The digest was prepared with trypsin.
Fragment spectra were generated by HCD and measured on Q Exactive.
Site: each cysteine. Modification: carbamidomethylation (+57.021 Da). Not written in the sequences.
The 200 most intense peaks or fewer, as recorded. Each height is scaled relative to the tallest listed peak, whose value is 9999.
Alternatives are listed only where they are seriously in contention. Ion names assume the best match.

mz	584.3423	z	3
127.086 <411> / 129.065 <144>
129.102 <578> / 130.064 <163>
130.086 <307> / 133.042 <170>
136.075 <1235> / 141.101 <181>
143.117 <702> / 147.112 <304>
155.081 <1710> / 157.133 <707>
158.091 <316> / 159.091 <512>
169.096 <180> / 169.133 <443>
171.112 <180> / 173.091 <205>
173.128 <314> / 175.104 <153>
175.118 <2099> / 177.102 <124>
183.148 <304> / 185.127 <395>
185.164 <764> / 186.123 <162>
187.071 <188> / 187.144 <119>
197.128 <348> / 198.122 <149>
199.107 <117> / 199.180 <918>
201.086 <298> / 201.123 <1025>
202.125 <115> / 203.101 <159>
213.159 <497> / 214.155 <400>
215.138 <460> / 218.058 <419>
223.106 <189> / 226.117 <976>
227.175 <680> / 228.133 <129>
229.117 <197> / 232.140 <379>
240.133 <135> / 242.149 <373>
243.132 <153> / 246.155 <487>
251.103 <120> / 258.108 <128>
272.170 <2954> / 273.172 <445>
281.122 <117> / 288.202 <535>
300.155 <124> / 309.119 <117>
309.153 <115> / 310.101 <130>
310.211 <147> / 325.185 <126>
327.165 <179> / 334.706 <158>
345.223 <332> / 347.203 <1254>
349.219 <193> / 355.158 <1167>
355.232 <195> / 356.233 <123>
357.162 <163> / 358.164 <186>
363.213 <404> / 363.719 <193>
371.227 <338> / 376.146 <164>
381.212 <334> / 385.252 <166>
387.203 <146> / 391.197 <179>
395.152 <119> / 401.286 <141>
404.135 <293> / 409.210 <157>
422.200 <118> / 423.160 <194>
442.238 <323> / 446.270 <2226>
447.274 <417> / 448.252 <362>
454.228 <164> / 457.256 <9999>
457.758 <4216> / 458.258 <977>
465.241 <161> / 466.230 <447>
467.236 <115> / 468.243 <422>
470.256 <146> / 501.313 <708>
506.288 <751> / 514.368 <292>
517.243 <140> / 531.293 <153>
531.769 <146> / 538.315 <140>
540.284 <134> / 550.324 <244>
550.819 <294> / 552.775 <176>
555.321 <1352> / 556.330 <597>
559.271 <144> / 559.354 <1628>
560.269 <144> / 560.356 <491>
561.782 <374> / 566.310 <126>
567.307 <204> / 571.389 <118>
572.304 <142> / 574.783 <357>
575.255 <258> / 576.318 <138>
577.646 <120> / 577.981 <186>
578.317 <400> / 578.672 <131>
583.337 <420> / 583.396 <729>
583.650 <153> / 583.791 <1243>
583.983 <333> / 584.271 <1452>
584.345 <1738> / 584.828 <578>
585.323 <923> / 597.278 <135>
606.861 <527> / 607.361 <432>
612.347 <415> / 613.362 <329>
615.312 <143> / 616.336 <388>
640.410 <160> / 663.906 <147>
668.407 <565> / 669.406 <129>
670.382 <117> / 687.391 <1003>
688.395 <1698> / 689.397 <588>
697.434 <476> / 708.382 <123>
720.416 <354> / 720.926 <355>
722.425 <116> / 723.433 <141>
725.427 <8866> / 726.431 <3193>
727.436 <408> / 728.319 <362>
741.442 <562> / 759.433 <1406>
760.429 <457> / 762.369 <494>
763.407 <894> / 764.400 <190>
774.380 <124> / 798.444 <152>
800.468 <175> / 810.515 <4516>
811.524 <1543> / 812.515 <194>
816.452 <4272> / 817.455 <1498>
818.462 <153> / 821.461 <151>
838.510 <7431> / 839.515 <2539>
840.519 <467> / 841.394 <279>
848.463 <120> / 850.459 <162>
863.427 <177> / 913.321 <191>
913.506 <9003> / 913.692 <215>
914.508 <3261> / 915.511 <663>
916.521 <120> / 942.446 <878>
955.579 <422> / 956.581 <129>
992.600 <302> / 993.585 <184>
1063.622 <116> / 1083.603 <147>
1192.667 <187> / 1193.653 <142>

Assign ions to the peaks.
127.086 is int(PG-CO); 129.065 is int(GA); 143.117 is int(LG-CO); 155.081 is int(PG); 158.091 is y1-NH3; 171.112 is int(LG); 173.091 is int(AE-CO); 173.128 is int(IS-CO); 175.118 is y1; 187.071 is int(GE); 199.180 is int(LL-CO); 201.086 is int(AE); 201.123 is int(IS); 202.125 is int(IS) 13C; 215.138 is int(EL-CO); 226.117 is int(PGA); 227.175 is int(LL); 243.132 is int(EL); 246.155 is y2; 258.108 is int(GAE); 300.155 is int(GEL); 325.185 is int(GLPG); 334.706 is b6(2+); 355.158 is int(PGAE); 363.213 is b7(2+); 442.238 is b4; 446.270 is y4; 447.274 is y4 13C; 448.252 is y9-H2O(2+); 457.256 is y9(2+); 457.758 is y9(2+) 13C; 458.258 is y9(2+) 13C2; 468.243 is int(PGAEL); 555.321 is b5; 559.354 is y5; 560.356 is y5 13C; 584.345 is precursor(3+); 640.410 is a6; 668.407 is b6; 669.406 is b6 13C; 670.382 is y6-H2O; 688.395 is y6; 689.397 is y6 13C; 697.434 is a7; 725.427 is b7; 726.431 is b7 13C; 727.436 is b7 13C2; 759.433 is y7; 760.429 is y7 13C; 798.444 is y8-H2O; 810.515 is a8; 811.524 is a8 13C; 816.452 is y8; 817.455 is y8 13C; 818.462 is y8 13C2; 838.510 is b8; 839.515 is b8 13C; 840.519 is b8 13C2; 913.506 is y9; 914.508 is y9 13C; 915.511 is y9 13C2; 916.521 is y9 13C3; 1063.622 is b11; 1083.603 is y11; 1192.667 is b12

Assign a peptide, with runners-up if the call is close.
- RVGELLGLPGAELISAR	high, 99%
Likely also present: CGWFDGVIGR [z=2] - 218.058 is b2; 232.140 is y2; 345.223 is y3; 404.135 is b3; 501.313 is y5; 616.336 is y6; 763.407 is y7